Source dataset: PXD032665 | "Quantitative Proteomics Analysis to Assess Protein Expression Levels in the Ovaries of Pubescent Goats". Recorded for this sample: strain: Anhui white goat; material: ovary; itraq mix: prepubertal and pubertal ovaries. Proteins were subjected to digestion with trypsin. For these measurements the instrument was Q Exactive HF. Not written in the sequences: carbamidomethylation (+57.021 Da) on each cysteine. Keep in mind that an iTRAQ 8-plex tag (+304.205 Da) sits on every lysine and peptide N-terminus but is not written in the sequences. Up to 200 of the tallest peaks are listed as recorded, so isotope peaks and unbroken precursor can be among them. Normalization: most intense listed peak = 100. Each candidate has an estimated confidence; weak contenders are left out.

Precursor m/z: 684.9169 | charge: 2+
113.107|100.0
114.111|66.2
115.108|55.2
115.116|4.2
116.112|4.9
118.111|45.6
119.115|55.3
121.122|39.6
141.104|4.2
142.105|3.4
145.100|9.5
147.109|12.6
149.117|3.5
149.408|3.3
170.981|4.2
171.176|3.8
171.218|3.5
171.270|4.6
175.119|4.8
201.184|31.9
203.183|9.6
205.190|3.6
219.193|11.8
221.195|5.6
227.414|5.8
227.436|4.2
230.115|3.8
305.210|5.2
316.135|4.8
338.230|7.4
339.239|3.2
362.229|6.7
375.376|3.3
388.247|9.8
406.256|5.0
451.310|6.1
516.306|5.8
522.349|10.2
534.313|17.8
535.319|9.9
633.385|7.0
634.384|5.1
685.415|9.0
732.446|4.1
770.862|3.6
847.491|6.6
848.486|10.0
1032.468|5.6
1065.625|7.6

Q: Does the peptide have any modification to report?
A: No.

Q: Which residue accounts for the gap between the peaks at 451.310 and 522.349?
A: Difference 71.039, in line with alanine (A) (residue mass 71.037).

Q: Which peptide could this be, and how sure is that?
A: TQVVDAK (high, 98%)

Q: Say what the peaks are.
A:
113.11  reporter ion
114.11  reporter ion
119.12  reporter ion
115.11  reporter ion
118.11  reporter ion
121.12  reporter ion
534.31  b2
522.35  y2
535.32  b2+i
633.39  b3
451.31  y1
516.31  b2-H2O
305.21  tag ion
634.38  b3+i
406.26  b1
116.11  reporter ion
115.12  reporter ion
732.45  b4